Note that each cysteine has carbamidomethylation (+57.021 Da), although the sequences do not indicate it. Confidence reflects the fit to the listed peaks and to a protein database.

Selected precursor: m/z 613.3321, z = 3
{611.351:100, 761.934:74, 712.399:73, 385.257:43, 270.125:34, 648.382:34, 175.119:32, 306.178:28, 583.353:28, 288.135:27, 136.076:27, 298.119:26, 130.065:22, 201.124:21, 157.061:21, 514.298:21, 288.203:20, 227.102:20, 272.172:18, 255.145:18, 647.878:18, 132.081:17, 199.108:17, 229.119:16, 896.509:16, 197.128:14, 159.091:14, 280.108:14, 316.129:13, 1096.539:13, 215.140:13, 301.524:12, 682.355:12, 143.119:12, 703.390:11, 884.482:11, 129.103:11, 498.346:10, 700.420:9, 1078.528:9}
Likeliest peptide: EWVEELRATLPELPR [99%]
Mods: none | Calculated monoisotopic mass: 1836.9734 Da | Mass error: +0.6 ppm | Explained intensity: 69% | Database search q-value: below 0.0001 | Stretches of unproven order: E1-W2, L6-L10
Peak labels: imm(W) at 159.091 | y1 at 175.119 | int TL-H2O at 197.128 | int PE-CO at 199.108 | int VE-CO at 201.124 | int TL at 215.140 | int PE at 227.102 | int VE at 229.119 | y2-NH3 at 255.145 | y2 at 272.172 | a2 at 288.135 | b2-H2O at 298.119 | y5++ at 306.178 | b2 at 316.129 | y3 at 385.257 | y4 at 514.298 | y10++ at 583.353 | y5 at 611.351 | y11++ at 647.878 | y12-H2O++ at 703.390 | y12++ at 712.399 | y13++ at 761.934 | b9-H2O at 1096.539

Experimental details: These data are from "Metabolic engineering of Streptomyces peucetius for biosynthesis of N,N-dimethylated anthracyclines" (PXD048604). Species: Streptomyces peucetius subsp. caesius. Digestion of the proteins employed trypsin. Tandem mass spectra were obtained on Q Exactive HF by means of HCD fragmentation.